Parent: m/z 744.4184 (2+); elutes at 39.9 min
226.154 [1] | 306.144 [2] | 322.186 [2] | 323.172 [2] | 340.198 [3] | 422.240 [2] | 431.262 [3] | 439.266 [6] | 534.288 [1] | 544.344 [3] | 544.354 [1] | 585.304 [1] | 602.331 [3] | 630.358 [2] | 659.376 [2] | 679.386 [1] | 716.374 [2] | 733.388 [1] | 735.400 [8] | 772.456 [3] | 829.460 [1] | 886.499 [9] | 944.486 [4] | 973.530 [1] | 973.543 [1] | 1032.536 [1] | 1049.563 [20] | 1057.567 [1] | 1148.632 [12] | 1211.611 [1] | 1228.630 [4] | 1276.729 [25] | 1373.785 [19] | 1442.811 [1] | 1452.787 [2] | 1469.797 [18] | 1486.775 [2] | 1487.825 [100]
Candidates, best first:
  NPKVYNLDINGLK, very high, 99%
Theoretical neutral mass: 1486.8144 Da
Precursor error: +5.3 ppm
Bond coverage: 10 of 12
Neutral mass: 1486.822 Da
Specificity: one end was not made by the enzyme
Identified fragments:
226.154 [1] [int. PK] | 306.144 [2] [?] | 322.186 [2] [b3-H2O] | 323.172 [2] [b3-NH3] | 340.198 [3] [b3] | 422.240 [2] [b4-NH3] | 431.262 [3] [y4] | 439.266 [6] [b4] | 534.288 [1] [?] | 544.344 [3] [y5] | 544.354 [1] [?] | 585.304 [1] [b5-NH3] | 602.331 [3] [b5] | 630.358 [2] [y11-NH3++] | 659.376 [2] [y6] | 679.386 [1] [?] | 716.374 [2] [b6] | 733.388 [1] [?] | 735.400 [8] [?] | 772.456 [3] [y7] | 829.460 [1] [b7] | 886.499 [9] [y8] | 944.486 [4] [b8] | 973.530 [1] [?] | 973.543 [1] [?] | 1032.536 [1] [y9-NH3] | 1049.563 [20] [y9] | 1057.567 [1] [b9] | 1148.632 [12] [y10] | 1211.611 [1] [b11-NH3] | 1228.630 [4] [b11] | 1276.729 [25] [y11] | 1373.785 [19] [y12] | 1442.811 [1] [?] | 1452.787 [2] [?] | 1469.797 [18] [?] | 1486.775 [2] [?] | 1487.825 [100] [precursor]

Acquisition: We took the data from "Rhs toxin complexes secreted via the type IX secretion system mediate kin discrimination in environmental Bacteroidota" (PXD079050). This sample is of Chryseobacterium nematophagum origin. Overnight culture supernatants were filtered and proteins precipitated with TCA, then digested with trypsin by FASP. Peptides were run by nanoLC on a C18 Aurora column coupled to a timsTOF HT in DDA-PASEF mode. Sample details: material: culture supernatant (secreted proteins); genotype: wild type; time: overnight culture; extract: TCA precipitation. Digestion enzyme: trypsin. Run on timsTOF HT.